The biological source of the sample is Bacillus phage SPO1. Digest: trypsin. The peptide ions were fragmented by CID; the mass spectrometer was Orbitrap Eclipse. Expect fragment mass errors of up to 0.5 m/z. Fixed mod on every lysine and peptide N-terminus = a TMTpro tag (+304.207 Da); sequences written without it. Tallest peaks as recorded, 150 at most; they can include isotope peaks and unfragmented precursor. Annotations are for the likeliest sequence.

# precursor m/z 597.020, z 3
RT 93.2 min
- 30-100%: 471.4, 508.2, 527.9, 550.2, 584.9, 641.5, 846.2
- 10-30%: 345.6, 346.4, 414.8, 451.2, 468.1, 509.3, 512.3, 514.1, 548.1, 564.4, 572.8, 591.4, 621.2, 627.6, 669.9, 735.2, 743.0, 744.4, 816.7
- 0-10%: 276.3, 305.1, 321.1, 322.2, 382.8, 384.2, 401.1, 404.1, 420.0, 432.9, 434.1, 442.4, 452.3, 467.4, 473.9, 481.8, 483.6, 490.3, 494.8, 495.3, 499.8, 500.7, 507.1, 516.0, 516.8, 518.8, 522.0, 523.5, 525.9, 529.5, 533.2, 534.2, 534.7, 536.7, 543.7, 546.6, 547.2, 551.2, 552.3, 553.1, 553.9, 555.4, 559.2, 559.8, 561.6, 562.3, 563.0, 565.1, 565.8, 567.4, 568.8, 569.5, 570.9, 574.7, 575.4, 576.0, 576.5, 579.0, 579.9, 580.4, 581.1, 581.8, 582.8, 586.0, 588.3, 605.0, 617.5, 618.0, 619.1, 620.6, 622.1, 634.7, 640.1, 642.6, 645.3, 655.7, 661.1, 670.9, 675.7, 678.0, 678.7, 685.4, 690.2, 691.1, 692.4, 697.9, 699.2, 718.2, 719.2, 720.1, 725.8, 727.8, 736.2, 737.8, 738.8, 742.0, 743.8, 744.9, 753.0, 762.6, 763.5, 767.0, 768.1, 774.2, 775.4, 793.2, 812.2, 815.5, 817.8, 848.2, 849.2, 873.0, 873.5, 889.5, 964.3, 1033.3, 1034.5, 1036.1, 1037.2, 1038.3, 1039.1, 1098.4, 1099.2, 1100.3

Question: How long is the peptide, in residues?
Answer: It contains 10 residues.

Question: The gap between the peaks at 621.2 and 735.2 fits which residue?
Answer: The spacing of 114.0 matches asparagine (N), whose residue mass is 114.0.

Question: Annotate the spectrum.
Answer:
451.2 → y1+
508.2 → y2+
621.2 → y3+
735.2 → y4+
699.2 → b3+
414.8 → b4++
471.4 → b5++
527.9 → b6++
584.9 → b7++
641.5 → b8++
669.9 → b9++
452.3 → y1+ isotope
509.3 → y2+ isotope
622.1 → y3+ isotope
736.2 → y4+ isotope

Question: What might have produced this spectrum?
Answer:
1) EQHELINIGK [high, 99%]

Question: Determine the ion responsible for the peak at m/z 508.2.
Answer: The ion y2+ accounts for m/z 508.2: the last 2 residues (GK), charge 1+.

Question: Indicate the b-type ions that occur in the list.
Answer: b3, b4, b5, b6, b7, b8 and b9.